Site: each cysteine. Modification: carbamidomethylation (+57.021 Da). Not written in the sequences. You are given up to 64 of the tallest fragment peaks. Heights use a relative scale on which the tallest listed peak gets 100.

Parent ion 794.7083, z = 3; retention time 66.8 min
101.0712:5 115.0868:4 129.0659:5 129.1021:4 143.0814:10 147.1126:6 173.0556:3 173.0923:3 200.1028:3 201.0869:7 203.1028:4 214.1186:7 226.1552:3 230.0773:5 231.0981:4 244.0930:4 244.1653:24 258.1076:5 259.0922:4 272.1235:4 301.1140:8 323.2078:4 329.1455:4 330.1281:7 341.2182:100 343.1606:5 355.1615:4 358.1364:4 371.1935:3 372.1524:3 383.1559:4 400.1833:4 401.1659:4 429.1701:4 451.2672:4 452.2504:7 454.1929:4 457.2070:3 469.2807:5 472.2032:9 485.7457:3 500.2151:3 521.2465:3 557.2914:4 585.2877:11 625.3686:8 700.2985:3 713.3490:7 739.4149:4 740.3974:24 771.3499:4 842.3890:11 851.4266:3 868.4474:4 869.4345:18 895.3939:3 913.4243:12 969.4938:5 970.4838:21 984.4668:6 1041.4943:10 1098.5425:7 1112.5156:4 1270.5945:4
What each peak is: y1 +K at 147.1126; y2 +P at 244.1653; y3 +P at 341.2182; y4 +Q at 469.2807; y6 +GV at 625.3686; y7 +N[Deamidated] at 740.3974; y8 +E at 869.4345; y9 +T at 970.4838; y9++ at 485.7457; y11 +GA at 1098.5425; y13 +GD at 1270.5945; b2 +AA at 143.0814; b3 +A at 214.1186; b4 +E at 343.1606; b5 +E at 472.2032; b6 +L at 585.2877; b7 +Q at 713.3490; b8 +E at 842.3890; b9 +A at 913.4243; b10 +A at 984.4668; b11 +G at 1041.4943; b12 +A at 1112.5156; y1-H2O at 129.1021; y2-H2O at 226.1552; y3-H2O at 323.2078; y4-H2O at 451.2672; y4-NH3 at 452.2504; y8-H2O at 851.4266; b5-H2O at 454.1929; a2 at 115.0868; a6 at 557.2914; internal AG at 129.0659; internal GD at 173.0556; internal AT at 173.0923; internal AAG at 200.1028; internal AE at 201.0869; internal TE-CO at 203.1028; internal GDG at 230.0773; internal TE at 231.0981; internal AGD at 244.0930; internal QE at 258.1076; internal EE at 259.0922; internal AAE at 272.1235; internal GAGD at 301.1140; internal QEA at 329.1455; internal AEE at 330.1281; internal ELQ at 371.1935; internal QEAA at 400.1833; internal AAEE at 401.1659; Imm-Q at 101.0712
First choice: AAAEELQEAAGAGDGATEN[Deamidated]GVQPPK (firm, 99%)
PTMs: deamidation on N19; Protein: Ribosome production factor 1 (RPF1, Q9H9Y2); Taxon: Homo sapiens; Order taken from the database: G13-D14, G15-A16, G20-V21

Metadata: Sample species: Homo sapiens. The sample: method: Q Exactive, LC-MS/MS. The proteins were cleaved with trypsin. Fragmentation was done with HCD.